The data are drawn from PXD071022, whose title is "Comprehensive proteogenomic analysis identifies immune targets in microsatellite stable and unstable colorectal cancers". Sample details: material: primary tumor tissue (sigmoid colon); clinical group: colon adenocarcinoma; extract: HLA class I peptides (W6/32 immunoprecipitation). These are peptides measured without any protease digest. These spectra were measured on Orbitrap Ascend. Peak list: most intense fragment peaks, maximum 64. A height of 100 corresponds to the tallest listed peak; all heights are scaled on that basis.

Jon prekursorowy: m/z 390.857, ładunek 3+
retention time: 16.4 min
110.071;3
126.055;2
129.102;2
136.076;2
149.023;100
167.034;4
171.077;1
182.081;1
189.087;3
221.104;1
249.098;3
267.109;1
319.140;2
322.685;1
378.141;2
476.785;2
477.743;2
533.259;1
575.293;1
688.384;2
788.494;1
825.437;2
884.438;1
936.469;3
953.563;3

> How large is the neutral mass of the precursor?
M = (m/z − 1.00728) × 3 = 1169.549 Da.

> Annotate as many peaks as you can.
- 182.081: y1+ +Y
- 319.140: y2+ +H
- 575.293: y4+ +KQ
- 688.384: y5+ +L
- 825.437: y6+ +H
- 477.743: y7++ +E
- 936.469: y7-H2O+
- 533.259: y8-H2O++
- 189.087: a2+
- 110.071: Imm-H
- 136.076: Imm-Y

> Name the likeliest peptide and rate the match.
1) SEEHLKQHY (confidence 99%)

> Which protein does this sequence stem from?
Putative nucleoside diphosphate kinase (NME2P1, O60361), residues 29 to 37 (other genes whose proteins hold it: 1).